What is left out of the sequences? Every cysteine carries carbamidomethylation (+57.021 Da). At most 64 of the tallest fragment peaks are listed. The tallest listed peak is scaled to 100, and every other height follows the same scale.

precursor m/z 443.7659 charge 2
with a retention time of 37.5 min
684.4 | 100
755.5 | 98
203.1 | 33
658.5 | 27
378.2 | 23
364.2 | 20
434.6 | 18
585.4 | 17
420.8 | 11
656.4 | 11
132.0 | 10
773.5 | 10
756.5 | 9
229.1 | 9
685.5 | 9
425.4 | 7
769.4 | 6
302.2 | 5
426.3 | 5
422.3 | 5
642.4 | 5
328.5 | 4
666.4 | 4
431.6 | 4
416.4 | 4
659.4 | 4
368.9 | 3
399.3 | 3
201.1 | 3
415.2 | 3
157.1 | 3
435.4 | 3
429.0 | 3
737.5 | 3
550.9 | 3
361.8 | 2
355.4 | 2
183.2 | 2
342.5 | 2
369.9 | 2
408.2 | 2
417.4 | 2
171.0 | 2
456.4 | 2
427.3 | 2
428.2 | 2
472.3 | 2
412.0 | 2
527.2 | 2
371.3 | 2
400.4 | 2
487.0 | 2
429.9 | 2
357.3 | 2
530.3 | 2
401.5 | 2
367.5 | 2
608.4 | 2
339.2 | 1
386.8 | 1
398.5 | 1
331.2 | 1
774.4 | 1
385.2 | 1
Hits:
1. LDKDIVAL - secure
PTMs: none
Chemical formula: C40H71N9O13
Precursor mass error: +0.1 ppm
Matched intensity: 74%
Backbone bonds with an ion: 6 of 7
Peptide ends: one end was not made by the enzyme
Peak assignments:
684.4 → b6
755.5 → b7
203.1 → y2
658.5 → y6
378.2 → b7++ or y7-H2O++
434.6 → parent-H2O++
585.4 → b5
656.4 → a6
132.0 → y1
773.5 → y7
756.5 → b7 isotope
229.1 → b2
685.5 → b6 isotope
302.2 → y3
666.4 → b6-H2O
659.4 → y6 isotope
201.1 → a2
415.2 → y4
737.5 → b7-H2O
774.4 → y7 isotope

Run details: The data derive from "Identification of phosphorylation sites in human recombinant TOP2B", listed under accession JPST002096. The material is from Homo sapiens. Sample details: strain: HEK293 (protein source); material: recombinant deubiquitinated TOP2B protein, gel band; method: nano C18 LC-MS/MS, LTQ-Orbitrap Velos Pro, CID top-10. The sample was digested using trypsin. Acquired with CID fragmentation. Fragment tolerance: 0.5 m/z.